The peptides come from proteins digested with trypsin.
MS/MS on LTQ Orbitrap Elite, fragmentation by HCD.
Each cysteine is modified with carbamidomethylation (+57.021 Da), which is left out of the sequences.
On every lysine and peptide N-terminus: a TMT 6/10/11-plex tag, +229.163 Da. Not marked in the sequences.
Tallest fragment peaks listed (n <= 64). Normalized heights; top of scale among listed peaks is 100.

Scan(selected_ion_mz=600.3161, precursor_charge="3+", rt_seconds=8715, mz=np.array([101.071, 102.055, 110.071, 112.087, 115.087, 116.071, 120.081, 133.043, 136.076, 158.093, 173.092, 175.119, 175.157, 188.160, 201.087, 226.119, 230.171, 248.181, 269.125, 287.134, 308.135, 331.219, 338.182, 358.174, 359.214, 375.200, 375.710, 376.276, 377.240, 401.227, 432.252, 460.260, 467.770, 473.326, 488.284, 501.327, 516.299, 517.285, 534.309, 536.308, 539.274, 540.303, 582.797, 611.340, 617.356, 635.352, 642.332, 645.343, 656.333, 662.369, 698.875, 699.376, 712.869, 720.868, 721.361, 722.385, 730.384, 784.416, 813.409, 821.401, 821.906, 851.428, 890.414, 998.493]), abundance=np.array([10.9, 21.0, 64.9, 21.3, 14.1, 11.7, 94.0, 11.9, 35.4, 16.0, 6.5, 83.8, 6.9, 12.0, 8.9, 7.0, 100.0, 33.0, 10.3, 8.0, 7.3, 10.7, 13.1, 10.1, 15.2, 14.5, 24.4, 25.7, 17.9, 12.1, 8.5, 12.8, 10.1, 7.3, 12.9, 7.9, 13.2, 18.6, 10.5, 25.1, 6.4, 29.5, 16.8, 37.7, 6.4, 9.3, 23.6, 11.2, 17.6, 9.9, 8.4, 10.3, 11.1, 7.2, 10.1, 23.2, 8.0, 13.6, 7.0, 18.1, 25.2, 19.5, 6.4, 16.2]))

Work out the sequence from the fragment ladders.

With a charge of 3+, the precursor at m/z 600.3161 amounts to 1797.926 Da as a neutral molecule.

For the y series, read from the C-terminus and start from water plus a proton (19.018):
y1 175.119: +156.101 = R
y3 375.200: +200.081 = perhaps A + E (order unknown)
y4 488.284: +113.084 = L/I
y5 635.352: +147.068 = F
y6 722.385: +87.033 = S
y7 851.428: +129.043 = E
y8 998.493: +147.065 = F
Step from the final y ion to the whole peptide (MH+): 800.44 = a stretch of undetermined residues

b series, N-terminal end first, starting from the mass of a proton (1.007):
b1 359.214: +358.207 = E with the terminal +229.16
b2 460.260: +101.046 = T
b3 517.285: +57.025 = G
b4 645.343: +128.058 = Q

From b 645.343, y 998.493 and the neutral mass: 156.11 = R

Partial sequence: ETGQRFESFL<gap 200.081>R. I and L are not distinguished.

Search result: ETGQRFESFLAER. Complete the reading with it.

200.081 = AE (calculated 200.080)
Its calculated mass is 1797.921 Da, and the precursor gives 1797.926.

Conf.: 99%
Fragment ions: 230.17 intact tag; 120.08 Imm-F; 175.12 y1; 722.39 y6; 112.09 Imm-R-NH3; 102.06 Imm-E; 851.43 y7; 517.29 b3; 656.33 b9 2+; 582.80 b8 2+; 998.49 y8; 158.09 y1-NH3; 359.21 b1; 375.20 y3; 784.42 b5-NH3; 488.28 y4; 460.26 b2; 401.23 b5 2+; 645.34 b4; 712.87 b10 2+; 101.07 Imm-Q; 331.22 a1; 358.17 y3-NH3; 635.35 y5; 287.13 y2-NH3; 720.87 y12 2+